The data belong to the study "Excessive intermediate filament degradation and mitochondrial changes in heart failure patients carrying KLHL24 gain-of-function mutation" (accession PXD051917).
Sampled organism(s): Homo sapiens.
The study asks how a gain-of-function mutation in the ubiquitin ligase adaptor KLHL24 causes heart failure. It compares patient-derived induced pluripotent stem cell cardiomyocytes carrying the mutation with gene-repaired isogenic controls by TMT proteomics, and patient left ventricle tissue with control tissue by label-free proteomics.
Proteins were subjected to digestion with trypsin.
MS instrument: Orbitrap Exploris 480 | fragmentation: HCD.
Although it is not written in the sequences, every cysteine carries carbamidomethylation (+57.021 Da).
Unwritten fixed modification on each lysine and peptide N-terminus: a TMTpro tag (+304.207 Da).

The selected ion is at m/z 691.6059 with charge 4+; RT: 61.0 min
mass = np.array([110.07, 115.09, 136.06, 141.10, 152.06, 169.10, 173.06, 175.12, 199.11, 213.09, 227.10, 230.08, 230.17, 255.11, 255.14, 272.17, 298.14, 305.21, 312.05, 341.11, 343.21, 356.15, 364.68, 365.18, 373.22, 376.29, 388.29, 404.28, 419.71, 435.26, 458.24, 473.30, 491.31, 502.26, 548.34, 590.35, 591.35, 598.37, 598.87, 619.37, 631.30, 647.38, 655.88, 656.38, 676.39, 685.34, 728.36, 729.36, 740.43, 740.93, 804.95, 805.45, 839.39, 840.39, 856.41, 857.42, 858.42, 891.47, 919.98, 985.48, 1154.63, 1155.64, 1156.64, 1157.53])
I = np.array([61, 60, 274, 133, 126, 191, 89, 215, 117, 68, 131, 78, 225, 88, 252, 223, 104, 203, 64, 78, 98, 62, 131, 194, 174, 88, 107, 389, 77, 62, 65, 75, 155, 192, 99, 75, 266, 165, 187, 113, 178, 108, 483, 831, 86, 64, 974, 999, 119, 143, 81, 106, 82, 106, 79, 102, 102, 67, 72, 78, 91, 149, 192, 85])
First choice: VSQGSKDPAEGDGAQPEETPR (prob. 0.99)
PTMs: only the fixed ones; Theoretical neutral mass: 2762.3968 Da; Precursor mass error: -0.8 ppm; Matched intensity: 44%; Bond coverage: 13 of 20; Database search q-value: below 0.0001; Protein: Neutral alpha-glucosidase AB (GANAB, Q14697); Location: 186-206; Species: Homo sapiens; Observed mass: 2762.394 Da
Identified fragments: y1 175.12; y2 272.17; y3 373.22; y4 502.26; y5 631.30; y6 728.36; y6²⁺ 364.68; y7 856.41; b1 404.28; b2 491.31; b3 619.37; b4 676.39; b6²⁺ 598.37; b7²⁺ 655.88; y2-NH3 255.14; y7-NH3 839.39; y7-H2O²⁺ 419.71; b2-H2O 473.30; a1 376.29; int. GDG 230.08; int. PAE 298.14; int. PEE 356.15; intact tag 305.21; b6²⁺ iso1 598.87